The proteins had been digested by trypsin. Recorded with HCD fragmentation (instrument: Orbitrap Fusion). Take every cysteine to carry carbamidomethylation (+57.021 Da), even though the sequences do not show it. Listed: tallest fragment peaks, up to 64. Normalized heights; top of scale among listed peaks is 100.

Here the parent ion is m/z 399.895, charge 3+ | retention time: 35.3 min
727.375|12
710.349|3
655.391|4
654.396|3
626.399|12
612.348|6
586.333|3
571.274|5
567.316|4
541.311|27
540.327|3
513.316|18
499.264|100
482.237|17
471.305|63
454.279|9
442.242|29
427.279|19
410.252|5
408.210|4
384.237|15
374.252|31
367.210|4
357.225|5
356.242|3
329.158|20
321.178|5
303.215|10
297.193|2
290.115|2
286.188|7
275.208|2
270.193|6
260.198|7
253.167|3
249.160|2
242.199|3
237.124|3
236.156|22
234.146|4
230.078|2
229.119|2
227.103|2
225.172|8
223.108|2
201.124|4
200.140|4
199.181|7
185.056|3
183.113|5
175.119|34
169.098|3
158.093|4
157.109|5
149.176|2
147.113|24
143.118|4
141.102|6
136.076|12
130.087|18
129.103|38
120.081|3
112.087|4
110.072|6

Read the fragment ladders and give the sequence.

The 3+ precursor ion, m/z 399.895, has neutral mass 1196.663 Da.

Here is the y series, read from the C-terminus and starting from water plus a proton (19.018):
y1 175.119: +156.101 = R
y2 303.215: +128.096 = K
y3 374.252: +71.037 = A
y4 471.305: +97.053 = P
y5 586.333: +115.028 = D
Taking the last y ion from MH+ leaves 611.34 = an unresolved gap

b series, N-terminal residue first, counted from a proton (1.007):
b2 270.193: +269.186 = a mass that would fit L/I + R
b3 384.237: +114.044 = N
b4 499.264: +115.027 = D
b5 612.348: +113.084 = L/I
b6 727.375: +115.027 = D

Sequence with mass gaps: {269.186}NDLDPAKR. I and L are not distinguished.

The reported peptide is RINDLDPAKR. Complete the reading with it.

Gap 269.186 -> RI (269.185)
Its calculated mass is 1196.663 Da, and the precursor gives 1196.663.

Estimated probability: 99%
Explained peaks: R-NH3 immonium (112.087) | internal-PA-CO (141.102) | y1-H2O (157.109) | y1-NH3 (158.093) | internal-PA (169.098) | y1 (175.119) | internal-AK (200.140) | internal-DL-CO (201.124) | internal-DL (229.119) | internal-ND (230.078) | y4^2+ (236.156) | a2 (242.199) | b2-NH3 (253.167) | b2 (270.193) | y2-NH3 (286.188) | internal-PAK (297.193) | y2 (303.215) | a3 (356.242) | y3-NH3 (357.225) | b3-NH3 (367.210) | y3 (374.252) | b3 (384.237) | y4-NH3 (454.279) | y4 (471.305) | b4-NH3 (482.237) | b4 (499.264) | y5 (586.333) | b5 (612.348) | b6-NH3 (710.349) | b6 (727.375)
Further peaks fit a co-eluting peptide: RGDIVIK, 2+, precursor 400.75. Ions: y1 (147.113) | y2 (260.198) | b3 (329.158) | b4 (442.242) | b5 (541.311) | b6 (654.396)